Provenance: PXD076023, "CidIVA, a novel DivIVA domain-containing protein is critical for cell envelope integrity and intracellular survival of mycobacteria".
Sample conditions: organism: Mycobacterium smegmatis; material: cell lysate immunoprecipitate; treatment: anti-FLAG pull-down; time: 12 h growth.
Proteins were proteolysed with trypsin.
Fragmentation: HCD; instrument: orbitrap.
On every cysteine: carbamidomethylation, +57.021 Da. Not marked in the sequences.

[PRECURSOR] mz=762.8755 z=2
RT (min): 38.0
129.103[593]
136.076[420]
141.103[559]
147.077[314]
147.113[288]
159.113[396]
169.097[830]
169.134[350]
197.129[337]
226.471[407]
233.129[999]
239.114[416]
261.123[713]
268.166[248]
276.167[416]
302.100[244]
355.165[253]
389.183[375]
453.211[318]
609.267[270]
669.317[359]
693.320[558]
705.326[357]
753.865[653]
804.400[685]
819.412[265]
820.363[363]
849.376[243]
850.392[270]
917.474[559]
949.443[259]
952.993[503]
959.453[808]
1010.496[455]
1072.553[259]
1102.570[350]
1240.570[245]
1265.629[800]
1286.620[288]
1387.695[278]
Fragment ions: 239.114 -> b2, 453.211 -> b4, 753.865 -> precursor-H2O++, 959.453 -> y8, 1072.553 -> y9, 1286.620 -> y11, 1387.695 -> y12
Possible peptides:
* HTVDLPGIDDTWR, probable
Theoretical neutral mass: 1523.7369 Da
Precursor error: -0.3 ppm
Bond coverage: 4 of 12
Observed mass: 1523.736 Da